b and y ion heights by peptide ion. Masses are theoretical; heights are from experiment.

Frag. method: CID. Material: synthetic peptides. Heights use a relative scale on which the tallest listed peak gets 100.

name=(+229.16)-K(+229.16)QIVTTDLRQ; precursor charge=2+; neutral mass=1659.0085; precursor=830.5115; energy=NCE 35
#Product m/z  Rel. Int.  Ion
303.178  1  y_2
416.262  68  y_3
531.289  1  y_4
565.371  1  b_6++
587.428  9  b_1
622.884  22  b_7++
632.336  1  y_5
679.426  7  b_8++
715.487  13  b_2
733.384  4  y_6
757.477  58  b_9++
927.639  9  b_4
945.536  3  y_8
1028.687  4  b_5
1073.595  5  y_9
1129.734  2  b_6
1244.761  100  b_7
1357.846  2  b_8

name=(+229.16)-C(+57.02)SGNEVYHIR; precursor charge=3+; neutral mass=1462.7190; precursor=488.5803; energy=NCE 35
#Product m/z  Rel. Int.  Ion
175.119  4  y_1
213.135  7  y_3++
288.203  11  y_2
294.666  18  y_4++
344.200  9  y_5++
390.201  5  b_1
408.722  3  y_6++
425.262  32  y_3
465.743  2  y_7++
477.233  8  b_2
534.254  3  b_3
588.325  100  y_4
645.311  5  b_9++
648.297  10  b_4
687.394  13  y_5
777.340  23  b_5
816.436  2  y_6
876.408  8  b_6
1039.472  2  b_7

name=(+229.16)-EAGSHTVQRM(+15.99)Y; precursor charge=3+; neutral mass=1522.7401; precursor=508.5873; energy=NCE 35
#Product m/z  Rel. Int.  Ion
356.185  14  b_5++
359.213  2  b_1
407.200  21  y_6++
456.243  4  b_7++
475.729  12  y_7++
485.218  2  y_3
487.271  100  b_3
520.272  4  b_8++
574.303  12  b_4
583.275  2  y_10++
613.276  12  y_4
711.362  2  b_5
712.345  12  y_5
813.392  11  y_6

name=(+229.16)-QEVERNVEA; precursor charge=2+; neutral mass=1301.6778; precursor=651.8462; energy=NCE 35
#Product m/z  Rel. Int.  Ion
358.229  10  b_1
436.245  17  b_5++
487.271  22  b_2
493.267  27  b_6++
542.801  20  b_7++
586.340  19  b_3
588.310  21  y_5
607.322  100  b_8++
715.382  30  b_4
717.353  6  y_6
816.421  22  y_7
871.484  2  b_5
945.464  16  y_8
985.526  1  b_6
1084.595  2  b_7

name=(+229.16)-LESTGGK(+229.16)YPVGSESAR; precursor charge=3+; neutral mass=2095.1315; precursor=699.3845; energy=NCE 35
#Product m/z  Rel. Int.  Ion
231.619  2  y_4++
246.156  1  y_2
333.188  21  y_3
343.254  11  b_1
462.231  2  y_4
472.297  24  b_2
483.238  1  y_9++
549.263  2  y_5
559.329  6  b_3
566.342  49  b_7++
606.284  18  y_6
647.874  100  b_8++
660.377  6  b_4
661.867  4  y_10++
690.378  4  y_11++
705.353  2  y_7
717.398  4  b_5
718.888  17  y_12++
745.935  47  b_10++
769.412  11  y_13++
774.419  16  b_6
802.405  41  y_8
812.928  56  y_14++
817.961  14  b_12++
877.450  42  y_15++
882.483  71  b_13++
925.999  11  b_14++
961.517  27  b_15++
965.469  11  y_9
1131.677  1  b_7
1294.741  3  b_8

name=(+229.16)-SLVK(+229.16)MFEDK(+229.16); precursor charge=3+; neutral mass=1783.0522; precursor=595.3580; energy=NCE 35
#Product m/z  Rel. Int.  Ion
317.202  8  b_1
376.276  52  y_1
430.286  11  b_2
443.810  26  b_4++
491.303  15  y_2
509.330  26  b_5++
529.355  10  b_3
582.864  18  b_6++
620.345  14  y_3
628.360  19  y_6++
647.386  32  b_7++
677.894  10  y_7++
704.899  100  b_8++
734.436  20  y_8++
767.414  15  y_4
886.613  2  b_4
898.454  12  y_5
1017.653  1  b_5
1255.712  2  y_6

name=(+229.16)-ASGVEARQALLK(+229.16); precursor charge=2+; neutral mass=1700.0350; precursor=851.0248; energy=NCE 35
#Product m/z  Rel. Int.  Ion
301.207  16  b_1
376.276  100  y_1
388.239  6  b_2
445.261  12  b_3
489.360  32  y_2
514.788  28  b_8++
544.329  19  b_4
550.307  4  b_9++
602.444  23  y_3
606.849  16  b_10++
657.409  7  y_10++
663.391  22  b_11++
673.481  87  y_4
700.925  6  y_11++
744.409  10  b_6
801.540  28  y_5
900.510  20  b_7
957.641  3  y_6
1028.678  87  y_7
1099.606  9  b_9
1157.720  13  y_8
1212.690  17  b_10
1313.810  9  y_10
1325.774  39  b_11
1400.842  23  y_11

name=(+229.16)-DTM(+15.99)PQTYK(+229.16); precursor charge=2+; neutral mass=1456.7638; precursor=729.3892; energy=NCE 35
#Product m/z  Rel. Int.  Ion
345.197  23  b_1
376.276  15  y_1
446.245  23  b_2
539.339  15  y_2
593.280  31  b_3
640.387  15  y_3
865.498  100  y_5
1113.581  15  y_7

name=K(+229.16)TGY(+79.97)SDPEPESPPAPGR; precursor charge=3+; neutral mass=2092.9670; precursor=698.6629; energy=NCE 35
#Product m/z  Rel. Int.  Ion
230.160  2  b_2++
297.672  9  y_6++
329.193  23  y_3
341.188  1  y_7++
380.186  3  b_4++
400.230  2  y_4
423.702  2  b_5++
454.235  67  y_9++
481.215  14  b_6++
497.283  8  y_5
516.334  2  b_3
518.757  3  y_10++
529.742  2  b_7++
567.283  42  y_11++
594.336  100  y_6
624.796  7  y_12++
642.789  5  b_9++
668.312  11  y_13++
681.368  57  y_7
707.310  5  b_10++
750.826  35  b_11++
759.364  4  b_4
799.353  2  b_12++
810.410  3  y_8
846.396  3  b_5
847.879  1  b_13++
883.398  56  b_14++
907.463  34  y_9
931.924  2  b_15++
960.435  5  b_16++
961.423  29  b_6
1036.506  1  y_10
1133.559  5  y_11
1187.518  30  b_8
1500.646  2  b_11

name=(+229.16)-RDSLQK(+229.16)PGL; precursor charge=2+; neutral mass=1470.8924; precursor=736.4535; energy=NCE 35
#Product m/z  Rel. Int.  Ion
286.176  5  y_3
386.271  20  b_1
486.308  3  y_7++
501.298  52  b_2
588.330  5  b_3
593.869  100  b_6++
642.395  8  b_7++
643.434  28  y_4
670.906  22  b_8++
701.414  6  b_4
771.493  7  y_5
829.473  23  b_5
884.577  7  y_6
971.609  80  y_7
1086.636  30  y_8
1186.731  10  b_6

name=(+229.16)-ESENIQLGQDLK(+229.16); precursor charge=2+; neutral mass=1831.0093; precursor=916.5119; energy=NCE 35
#Product m/z  Rel. Int.  Ion
359.213  13  b_1
376.276  29  y_1
446.245  9  b_2
489.360  100  y_2
575.287  27  b_3
604.387  16  y_3
689.330  56  b_4
732.445  10  y_4
789.467  64  y_5
802.414  57  b_5
930.473  42  b_6
1030.609  27  y_7
1043.557  38  b_7
1100.578  9  b_8
1143.693  25  y_8
1228.637  9  b_9
1257.736  20  y_9
1343.664  91  b_10
1386.779  5  y_10
1456.748  18  b_11
1473.811  16  y_11

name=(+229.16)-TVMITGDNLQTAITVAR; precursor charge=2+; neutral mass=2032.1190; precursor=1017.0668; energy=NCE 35
#Product m/z  Rel. Int.  Ion
331.218  15  b_1
345.224  2  y_3
430.286  40  b_2
446.272  9  y_4
543.817  8  y_10++
559.356  7  y_5
561.327  73  b_3
629.841  2  y_12++
630.393  9  y_6
674.411  53  b_4
731.441  23  y_7
775.459  30  b_5
802.427  1  y_15++
832.480  8  b_6
851.961  2  y_16++
859.500  17  y_8
947.507  72  b_7
972.584  17  y_9
1061.550  17  b_8
1086.627  100  y_10
1174.634  19  b_9
1201.654  14  y_11
1258.675  60  y_12
1302.693  14  b_10
1359.723  96  y_13
1403.740  6  b_11
1472.807  37  y_14
1474.777  9  b_12
1587.861  12  b_13
1603.847  40  y_15
1688.909  3  b_14
1702.916  19  y_16
1787.977  2  b_15
1859.015  7  b_16

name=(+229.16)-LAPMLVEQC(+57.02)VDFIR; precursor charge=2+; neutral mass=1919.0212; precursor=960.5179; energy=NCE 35
#Product m/z  Rel. Int.  Ion
343.254  31  b_1
414.291  49  b_2
435.271  27  y_3
469.232  1  y_7++
511.344  3  b_3
533.753  1  y_8++
550.298  4  y_4
639.829  2  y_10++
642.385  15  b_4
649.367  3  y_5
753.876  9  y_12++
755.469  18  b_5
789.394  9  y_13++
809.397  5  y_6
854.537  24  b_6
937.456  19  y_7
983.580  14  b_7
1066.499  15  y_8
1111.638  9  b_8
1165.567  18  y_9
1271.669  4  b_9
1278.651  10  y_10
1370.737  4  b_10
1409.692  4  y_11
1485.764  35  b_11
1506.744  100  y_12
1577.781  35  y_13
1632.833  5  b_12
1745.917  9  b_13